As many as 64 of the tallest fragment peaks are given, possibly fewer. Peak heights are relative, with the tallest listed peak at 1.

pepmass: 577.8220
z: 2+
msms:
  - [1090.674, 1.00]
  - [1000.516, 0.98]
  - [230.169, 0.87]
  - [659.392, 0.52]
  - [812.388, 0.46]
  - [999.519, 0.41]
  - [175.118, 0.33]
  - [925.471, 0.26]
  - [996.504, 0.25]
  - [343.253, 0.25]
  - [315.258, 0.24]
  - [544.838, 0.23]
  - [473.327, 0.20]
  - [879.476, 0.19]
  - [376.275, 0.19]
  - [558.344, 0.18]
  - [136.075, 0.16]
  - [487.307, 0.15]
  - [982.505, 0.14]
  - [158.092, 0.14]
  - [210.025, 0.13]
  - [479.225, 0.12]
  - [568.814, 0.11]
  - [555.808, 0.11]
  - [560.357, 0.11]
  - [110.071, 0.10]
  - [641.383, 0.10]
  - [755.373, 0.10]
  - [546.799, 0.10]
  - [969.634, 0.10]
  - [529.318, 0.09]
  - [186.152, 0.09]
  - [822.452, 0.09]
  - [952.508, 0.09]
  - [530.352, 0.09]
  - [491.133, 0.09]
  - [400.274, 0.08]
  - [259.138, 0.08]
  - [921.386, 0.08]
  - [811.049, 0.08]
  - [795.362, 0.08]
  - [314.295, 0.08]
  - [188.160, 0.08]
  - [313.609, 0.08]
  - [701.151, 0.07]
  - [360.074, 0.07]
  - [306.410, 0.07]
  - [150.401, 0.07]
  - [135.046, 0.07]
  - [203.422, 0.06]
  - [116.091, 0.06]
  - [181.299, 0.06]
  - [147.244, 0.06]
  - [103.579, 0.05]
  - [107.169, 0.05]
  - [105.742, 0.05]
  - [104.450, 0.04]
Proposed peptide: [+229.1629]-IGSATYGTR, probability 0.99
Molecular formula: C47[13C]4H84N13[15N]O16 | Theoretical neutral mass: 1153.6294 Da | Matched intensity: 43% | Bonds covered: 8 of 8 | Protein match: Glyoxylate reductase/hydroxypyruvate reductase (GRHPR, A0A8C0SSA6) | Location: 294-302 | Measured neutral mass: 1153.629 Da | Termini: one end was not made by the enzyme | Residues whose order the peaks leave open: none
Peaks accounted for:
ion	m/z
intact tag	230.17
b5+	659.39
y8+	812.39
y1+	175.12
b1+	343.25
a1+	315.26
b7+	879.48
b4+	558.34
imm(Y)	136.08
b3+	487.31
y1-NH3+	158.09
y4-NH3+	479.23
precursor-H2O++	568.81
b5-H2O+	641.38
y7+	755.37
b6+	822.45
a4+	530.35
b2+	400.27
y2-NH3+	259.14
y8-NH3+	795.36

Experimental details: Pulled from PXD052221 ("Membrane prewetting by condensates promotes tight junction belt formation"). Sample from Canis lupus familiaris. The protein sample was treated with trypsin for digestion. The mass spectrometer was Orbitrap Fusion Lumos.